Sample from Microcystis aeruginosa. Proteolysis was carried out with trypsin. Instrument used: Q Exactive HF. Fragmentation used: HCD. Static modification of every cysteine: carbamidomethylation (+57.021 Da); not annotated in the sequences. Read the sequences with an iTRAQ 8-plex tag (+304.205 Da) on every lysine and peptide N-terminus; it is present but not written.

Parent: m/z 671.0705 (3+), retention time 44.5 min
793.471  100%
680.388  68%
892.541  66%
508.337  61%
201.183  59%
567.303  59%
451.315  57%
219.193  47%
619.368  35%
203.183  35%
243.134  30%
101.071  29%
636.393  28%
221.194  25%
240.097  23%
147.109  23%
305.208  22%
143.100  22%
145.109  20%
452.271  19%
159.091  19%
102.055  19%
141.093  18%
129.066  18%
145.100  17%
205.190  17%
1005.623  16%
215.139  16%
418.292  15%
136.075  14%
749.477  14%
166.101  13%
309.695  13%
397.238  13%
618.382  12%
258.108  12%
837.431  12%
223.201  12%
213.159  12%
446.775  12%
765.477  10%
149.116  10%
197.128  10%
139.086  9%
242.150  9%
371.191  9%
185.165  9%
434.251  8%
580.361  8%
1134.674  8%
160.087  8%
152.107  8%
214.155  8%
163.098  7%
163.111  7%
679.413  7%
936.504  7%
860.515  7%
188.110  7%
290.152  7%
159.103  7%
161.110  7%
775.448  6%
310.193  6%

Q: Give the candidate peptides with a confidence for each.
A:
* FDLLVLEQIQGK [near certain]

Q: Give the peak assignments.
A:
imm Q 101.071
imm E 102.055
int LV-28 185.165
int LV 213.159
int QI-28 214.155
int LE-28 215.139
int EQ-18 240.097
int QI 242.150
int LE 243.134
int EQ 258.108
whole tag 305.208
int LEQ 371.191
y1 451.315
y2 508.337
b2 567.303
y3-18 618.382
y3-17 619.368
y3 636.393
b3 680.388
y4 749.477
a4 765.477
b4 793.471
y5-17 860.515
b5 892.541
b6 1005.623
b7 1134.674

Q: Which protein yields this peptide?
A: SLH domain-containing protein (MAE_43600, B0JSM4), residues 47 to 58.

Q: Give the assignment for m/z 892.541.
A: The peak at m/z 892.541 is assigned to b5, which represents the first 5 residues (FDLLV), charge 1+.

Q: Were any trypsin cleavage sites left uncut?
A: None.

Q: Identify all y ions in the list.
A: y1, y2, y3 and y4.